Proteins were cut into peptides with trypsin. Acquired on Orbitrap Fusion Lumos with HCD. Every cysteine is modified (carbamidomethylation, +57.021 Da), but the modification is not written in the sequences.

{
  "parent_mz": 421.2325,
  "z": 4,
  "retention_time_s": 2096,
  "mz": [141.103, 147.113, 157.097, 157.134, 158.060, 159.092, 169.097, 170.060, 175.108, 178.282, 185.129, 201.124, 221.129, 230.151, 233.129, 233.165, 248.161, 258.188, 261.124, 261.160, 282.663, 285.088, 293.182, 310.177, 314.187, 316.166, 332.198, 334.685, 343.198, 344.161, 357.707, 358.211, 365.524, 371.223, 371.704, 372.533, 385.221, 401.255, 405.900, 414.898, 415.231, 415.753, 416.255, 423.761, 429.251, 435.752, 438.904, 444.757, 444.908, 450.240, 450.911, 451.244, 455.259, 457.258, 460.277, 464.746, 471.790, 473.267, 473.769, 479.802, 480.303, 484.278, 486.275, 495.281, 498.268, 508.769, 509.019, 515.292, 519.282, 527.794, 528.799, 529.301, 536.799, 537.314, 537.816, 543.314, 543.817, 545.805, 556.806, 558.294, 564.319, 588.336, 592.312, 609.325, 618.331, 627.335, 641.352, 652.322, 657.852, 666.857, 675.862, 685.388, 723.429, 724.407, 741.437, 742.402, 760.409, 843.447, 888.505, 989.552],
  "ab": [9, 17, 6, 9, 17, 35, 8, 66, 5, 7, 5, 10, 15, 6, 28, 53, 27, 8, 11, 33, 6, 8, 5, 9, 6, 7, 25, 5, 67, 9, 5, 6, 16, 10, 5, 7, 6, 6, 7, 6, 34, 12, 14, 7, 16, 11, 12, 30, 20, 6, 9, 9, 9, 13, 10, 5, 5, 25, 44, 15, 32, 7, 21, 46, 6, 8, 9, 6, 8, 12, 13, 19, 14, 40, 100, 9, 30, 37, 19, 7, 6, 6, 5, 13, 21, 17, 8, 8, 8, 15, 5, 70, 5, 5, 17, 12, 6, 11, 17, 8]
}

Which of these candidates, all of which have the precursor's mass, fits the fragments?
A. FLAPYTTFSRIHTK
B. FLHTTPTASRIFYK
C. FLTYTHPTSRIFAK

Select A (FLAPYTTFSRIHTK). Matched fragment ions of the b and y series: 17 for A, 4 for B and 4 for C.

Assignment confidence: firm, 99%
Peak assignments: 147.113 [y1], 230.151 [y2-18], 233.165 [a2], 248.161 [y2], 261.160 [b2], 314.187 [b3-18], 332.198 [b3], 371.223 [y6^2+], 385.221 [y3], 401.255 [a4], 429.251 [b4], 435.752 [y7-18^2+], 444.757 [y7^2+], 450.911 [y11^3+], 451.244 [y11^3+ isotope], 486.275 [y8-18^2+], 495.281 [y8^2+], 536.799 [y9-18^2+], 545.805 [y9^2+], 564.319 [a5], 592.312 [b5], 618.331 [y10-18^2+], 627.335 [y10^2+], 666.857 [y11-18^2+], 675.862 [y11^2+], 723.429 [y6-18], 724.407 [y6-17], 741.437 [y6], 888.505 [y7], 989.552 [y8]